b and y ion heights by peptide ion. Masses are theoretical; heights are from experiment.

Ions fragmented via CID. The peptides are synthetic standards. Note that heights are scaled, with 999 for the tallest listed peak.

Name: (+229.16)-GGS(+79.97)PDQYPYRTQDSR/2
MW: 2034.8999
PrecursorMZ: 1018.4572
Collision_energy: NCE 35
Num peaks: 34
344.2131 40 b2
377.1779 80 y3
463.2279 50 y7++
505.2365 50 y4
511.2115 110 b3
593.2860 30 y9++
606.2842 60 y5
608.2643 60 b4
657.3153 70 y10++
714.8287 80 y11++
715.8188 100 b10++
723.2912 999 b5
762.3853 80 y6
763.3552 160 y12++
766.3427 80 b11++
830.3719 260 b12++
846.8543 170 y13++
851.3498 230 b6
875.3651 130 y14++
925.4486 160 y7
931.4014 330 b14++
1022.5014 20 y8
1111.4658 50 b8
1185.5647 160 y9
1274.5292 20 b9
1313.6233 909 y10
1428.6503 10 y11
1430.6304 60 b10
1525.7030 300 y12
1531.6780 20 b11
1659.7366 100 b12
1692.7014 20 y13
1774.7635 719 b13
1861.7955 40 b14

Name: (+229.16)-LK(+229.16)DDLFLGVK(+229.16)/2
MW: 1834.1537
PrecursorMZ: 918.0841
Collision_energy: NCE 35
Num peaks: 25
343.2543 80 b1
376.2757 509 y1
475.3441 90 y2
522.3287 20 b5++
532.3656 500 y3
568.3317 10 y8++
595.8629 80 b6++
645.4497 240 y4
652.4049 60 b7++
680.9156 240 b8++
700.5121 200 b2
730.4499 120 b9++
746.9606 150 y9++
792.5181 170 y5
815.5391 949 b3
905.6022 799 y6
930.5660 999 b4
1020.6291 719 y7
1043.6501 140 b5
1135.6560 190 y8
1190.7185 270 b6
1303.8026 440 b7
1360.8241 240 b8
1459.8925 390 b9
1492.9139 110 y9

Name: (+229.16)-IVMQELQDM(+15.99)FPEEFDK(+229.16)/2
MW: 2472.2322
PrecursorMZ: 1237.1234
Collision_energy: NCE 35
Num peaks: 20
376.2757 227 y1
442.3227 136 b2
491.3027 91 y2
573.3632 136 b3
638.3711 182 y3
701.4218 182 b4
767.4137 136 y4
830.4644 454 b5
943.5484 363 b6
993.5090 999 y6
1071.6069 409 b7
1140.5775 318 y7
1186.6339 908 b8
1287.6129 272 y8
1333.6693 182 b9
1402.6398 182 y9
1480.7378 318 b10
1530.6984 91 y10
1643.7825 136 y11
1772.8251 91 y12

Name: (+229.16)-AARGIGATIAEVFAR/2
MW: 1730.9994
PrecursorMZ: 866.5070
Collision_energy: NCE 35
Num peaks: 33
301.2073 70 b1
372.2444 70 b2
393.2245 30 y3
464.2823 40 b8++
492.2929 460 y4
520.8243 60 b9++
528.3455 150 b3
556.3429 180 b10++
585.3670 20 b4
602.8379 20 y12++
621.3355 999 y5
670.3984 669 b12++
680.8884 110 y13++
692.3726 70 y6
698.4510 90 b5
716.4070 70 y14++
743.9326 480 b13++
755.4725 20 b6
779.4512 430 b14++
805.4567 60 y7
826.5096 70 b7
906.5043 30 y8
927.5573 40 b8
977.5414 60 y9
1034.5629 150 y10
1040.6414 70 b9
1111.6785 80 b10
1147.6470 90 y11
1204.6685 460 y12
1240.7211 599 b11
1339.7896 120 b12
1486.8579 60 b13
1557.8950 300 b14

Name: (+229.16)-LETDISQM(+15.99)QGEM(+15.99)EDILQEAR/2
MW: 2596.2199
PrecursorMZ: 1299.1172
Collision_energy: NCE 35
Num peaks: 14
472.2969 100 b2
616.3413 100 y5
688.3715 999 b4
729.4254 699 y6
801.4556 300 b5
844.4523 200 y7
888.4876 100 b6
1016.5461 200 b7
1120.5303 100 y9
1249.5729 200 y10
1477.7042 100 b11
1796.7789 100 y15
1868.8091 100 b14
1909.8630 200 y16

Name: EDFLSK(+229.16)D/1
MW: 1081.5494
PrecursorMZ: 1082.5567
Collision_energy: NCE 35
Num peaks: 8
392.1452 20 b3
491.3027 90 y2
505.2293 20 b4
578.3347 300 y3
691.4188 110 y4
838.4872 999 y5
949.5192 40 b6
953.5141 110 y6

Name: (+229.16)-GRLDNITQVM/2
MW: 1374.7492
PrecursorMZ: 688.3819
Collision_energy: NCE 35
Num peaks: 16
249.1267 10 y2
377.1853 10 y3
393.2270 40 b5++
443.2928 20 b2
449.7690 50 b6++
478.2330 50 y4
500.2929 90 b7++
556.3768 70 b3
564.3221 999 b8++
591.3171 30 y5
613.8564 529 b9++
671.4038 240 b4
785.4467 30 b5
898.5308 50 b6
999.5784 70 b7
1127.6371 90 b8

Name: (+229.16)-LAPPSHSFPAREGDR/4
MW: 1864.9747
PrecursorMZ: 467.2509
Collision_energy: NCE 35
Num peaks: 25
175.1190 173 y1
343.2543 27 b1
347.1674 53 y3
391.1916 733 y10+++
400.7041 173 y7++
414.2914 919 b2
416.7476 186 b6++
452.5532 107 y12+++
474.2383 226 y8++
476.2100 40 y4
484.9041 133 y13+++
508.5832 80 y14+++
511.3441 120 b3
517.7543 999 y9++
526.2859 13 b13+++
533.7978 53 b8++
564.6283 693 b14+++
586.2838 333 y10++
608.3969 27 b4
617.8427 13 b10++
629.7998 266 y11++
678.3262 186 y12++
695.4290 333 b5
726.8525 13 y13++
762.3711 13 y14++

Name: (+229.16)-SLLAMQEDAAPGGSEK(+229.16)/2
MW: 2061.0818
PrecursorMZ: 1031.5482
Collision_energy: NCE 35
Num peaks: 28
317.2022 30 b1
376.2757 50 y1
430.2863 70 b2
505.3183 20 y2
543.3704 140 b3
592.3503 30 y3
614.4075 200 b4
649.3718 50 y4
706.3933 50 y5
745.4479 120 b5
803.4460 999 y6
873.5065 110 b6
874.4832 190 y7
945.5203 410 y8
1002.5491 110 b7
1060.5472 110 y9
1117.5760 430 b8
1188.6132 240 b9
1189.5898 170 y10
1259.6503 559 b10
1317.6484 60 y11
1356.7031 10 b11
1413.7245 20 b12
1448.6888 80 y12
1519.7260 90 y13
1632.8101 20 y14
1686.8206 20 b15
1745.8942 10 y15

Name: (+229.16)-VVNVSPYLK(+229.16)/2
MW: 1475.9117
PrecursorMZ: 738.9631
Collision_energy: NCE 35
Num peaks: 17
329.2386 350 b1
375.2416 20 y4++
376.2757 280 y1
428.3070 250 b2
489.3598 160 y2
542.3500 529 b3
641.4184 589 b4
652.4232 70 y3
728.4504 470 b5
749.4759 799 y4
825.5032 10 b6
836.5079 999 y5
935.5764 260 y6
988.5665 160 b7
1049.6193 519 y7
1101.6505 200 b8
1148.6876 639 y8

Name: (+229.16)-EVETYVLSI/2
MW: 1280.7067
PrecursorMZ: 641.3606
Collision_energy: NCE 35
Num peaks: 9
219.1339 280 y2
332.2180 200 y3
431.2864 120 y4
587.3238 40 b3
594.3497 40 y5
688.3715 40 b4
851.4348 360 b5
950.5032 999 b6
1063.5873 799 b7

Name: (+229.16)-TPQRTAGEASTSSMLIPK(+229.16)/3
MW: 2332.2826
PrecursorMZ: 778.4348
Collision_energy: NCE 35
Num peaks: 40
331.2179 40 b1
376.2757 150 y1
407.2426 10 b5++
415.7722 10 y5++
473.3285 849 y2
535.7932 100 b8++
553.3281 10 y8++
556.3292 10 b3
571.3118 30 b9++
586.4125 160 y3
596.8441 10 y9++
614.8278 30 b10++
632.3626 10 y10++
665.3516 60 b11++
696.8839 30 y11++
699.4966 160 y4
708.8677 80 b12++
712.4304 30 b4
725.3947 70 y12++
752.3837 280 b13++
760.9132 100 y13++
811.4371 10 y14++
813.4780 30 b5
817.9039 490 b14++
830.5371 50 y5
874.4459 999 b15++
884.5151 10 b6
889.4876 20 y15++
917.5692 80 y6
930.9880 979 b16++
941.5366 10 b7
953.5169 10 y16++
979.5143 40 b17++
1002.0433 80 y17++
1004.6012 30 y7
1070.5792 30 b8
1141.6163 10 b9
1192.6809 10 y9
1228.6483 20 b10
1263.7180 20 y10

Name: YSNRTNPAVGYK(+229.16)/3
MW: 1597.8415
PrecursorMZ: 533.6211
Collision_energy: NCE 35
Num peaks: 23
270.1732 10 y2++
298.6839 10 y3++
348.2181 60 y4++
365.1456 30 b3
376.2757 210 y1
383.7367 20 y5++
417.1987 50 b7++
432.2631 80 y6++
452.7172 280 b8++
489.2845 130 y7++
502.2514 999 b9++
521.2466 140 b4
539.3391 200 y2
596.3605 619 y3
612.2938 170 b11++
617.8589 100 y9++
622.2944 30 b5
674.8804 30 y10++
695.4290 210 y4
718.3964 30 y11++
736.3373 70 b6
833.3900 30 b7
904.4272 50 b8

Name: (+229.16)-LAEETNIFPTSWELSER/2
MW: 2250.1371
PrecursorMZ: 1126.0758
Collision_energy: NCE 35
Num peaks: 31
343.2543 80 b1
391.1936 10 y3
414.2914 110 b2
504.2776 120 y4
543.3340 330 b3
626.3038 10 y10++
633.3203 40 y5
672.3766 290 b4
773.4243 160 b5
790.3912 40 y13++
819.3995 70 y6
887.4672 490 b6
906.4316 110 y7
919.4338 10 y15++
954.9523 30 y16++
1000.5513 799 b7
1007.4792 100 y8
1104.5320 999 y9
1147.6196 619 b8
1251.6005 729 y10
1345.7201 40 b10
1364.6844 250 y11
1432.7521 40 b11
1478.7274 190 y12
1579.7751 360 y13
1618.8314 30 b12
1708.8177 190 y14
1747.8740 110 b13
1837.8602 160 y15
1860.9581 20 b14
1908.8973 210 y16